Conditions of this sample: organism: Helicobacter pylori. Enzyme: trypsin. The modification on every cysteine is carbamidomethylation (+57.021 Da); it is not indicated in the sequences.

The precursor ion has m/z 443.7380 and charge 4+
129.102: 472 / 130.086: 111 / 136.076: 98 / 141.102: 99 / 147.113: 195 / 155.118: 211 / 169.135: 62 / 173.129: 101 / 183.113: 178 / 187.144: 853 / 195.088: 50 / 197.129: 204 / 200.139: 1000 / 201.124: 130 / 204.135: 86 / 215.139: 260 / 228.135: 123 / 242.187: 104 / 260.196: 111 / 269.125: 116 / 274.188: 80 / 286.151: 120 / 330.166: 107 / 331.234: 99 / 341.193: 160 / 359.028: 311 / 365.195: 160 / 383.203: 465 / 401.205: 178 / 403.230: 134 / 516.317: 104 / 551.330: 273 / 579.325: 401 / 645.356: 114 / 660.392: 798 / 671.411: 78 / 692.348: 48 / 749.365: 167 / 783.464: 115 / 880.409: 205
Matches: {"ERPPVVTIMGHVDHGK": "firm"}
Formula: C77H126N24O22S
Calculated monoisotopic mass: 1770.9199 Da
Share of listed intensity explained: 34%
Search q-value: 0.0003
Species: Helicobacter pylori
Residues whose order the peaks leave open: E1-R2, P4-V5, V6-I8, H11-D13
Interpreted peaks:
129.102: 472 y1-18 / 130.086: 111 y1-17 / 136.076: 98 ? / 141.102: 99 ? / 147.113: 195 y1 / 155.118: 211 ? / 169.135: 62 ? / 173.129: 101 ? / 183.113: 178 ? / 187.144: 853 ? / 195.088: 50 ? / 197.129: 204 ? / 200.139: 1000 ? / 201.124: 130 ? / 204.135: 86 y2 / 215.139: 260 ? / 228.135: 123 ? / 242.187: 104 ? / 260.196: 111 ? / 269.125: 116 b2-17 / 274.188: 80 ? / 286.151: 120 b2 / 330.166: 107 ? / 331.234: 99 ? / 341.193: 160 y3 / 359.028: 311 ? / 365.195: 160 b3-18 / 383.203: 465 b3 / 401.205: 178 ? / 403.230: 134 ? / 516.317: 104 ? / 551.330: 273 a5 / 579.325: 401 b5 / 645.356: 114 ? / 660.392: 798 ? / 671.411: 78 ? / 692.348: 48 y6 / 749.365: 167 y7 / 783.464: 115 ? / 880.409: 205 y8